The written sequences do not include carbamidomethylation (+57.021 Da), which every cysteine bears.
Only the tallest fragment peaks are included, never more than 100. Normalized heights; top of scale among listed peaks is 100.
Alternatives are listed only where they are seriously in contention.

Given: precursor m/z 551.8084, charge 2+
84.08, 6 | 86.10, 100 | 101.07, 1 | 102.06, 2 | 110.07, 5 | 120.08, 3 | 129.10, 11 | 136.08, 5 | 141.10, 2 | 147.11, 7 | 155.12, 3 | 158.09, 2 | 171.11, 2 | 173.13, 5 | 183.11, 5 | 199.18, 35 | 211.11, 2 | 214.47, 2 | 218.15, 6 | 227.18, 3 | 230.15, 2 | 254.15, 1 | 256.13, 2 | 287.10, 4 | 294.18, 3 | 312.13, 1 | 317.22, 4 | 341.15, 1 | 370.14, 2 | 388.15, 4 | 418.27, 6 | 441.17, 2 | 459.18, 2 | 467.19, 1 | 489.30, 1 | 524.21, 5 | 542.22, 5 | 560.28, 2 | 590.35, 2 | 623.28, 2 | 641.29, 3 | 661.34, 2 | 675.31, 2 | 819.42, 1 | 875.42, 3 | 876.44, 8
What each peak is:
| m/z | ion |
|---|---|
| 147.11 | y1 |
| 218.15 | y2 |
| 317.22 | y3 |
| 418.27 | y4 |
| 489.30 | y5 |
| 590.35 | y6 |
| 819.42 | y9 |
| 876.44 | y10 |
| 227.18 | b2 |
| 129.10 | y1-H2O |
| 199.18 | a2 |
| 171.11 | internal IG |
| 287.10 | internal GGGD |
| 84.08 | immonium K-NH3 |
| 86.10 | immonium L/I |
Interpretation: IIGGGDTATVAK (prob. 0.99)
Formula: C47H83N13O17 | Theoretical neutral mass: 1101.6030 Da | Precursor error: -0.7 ppm | Explained intensity: 71% | Protein: Phosphoglycerate kinase (PGK1, P00560) | Location: 368-379

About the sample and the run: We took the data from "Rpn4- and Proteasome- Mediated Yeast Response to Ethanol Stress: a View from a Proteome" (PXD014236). The sample was obtained from Saccharomyces cerevisiae. Sample conditions: medium: YPD. The digesting enzyme was trypsin. Instrument | Q Exactive HF.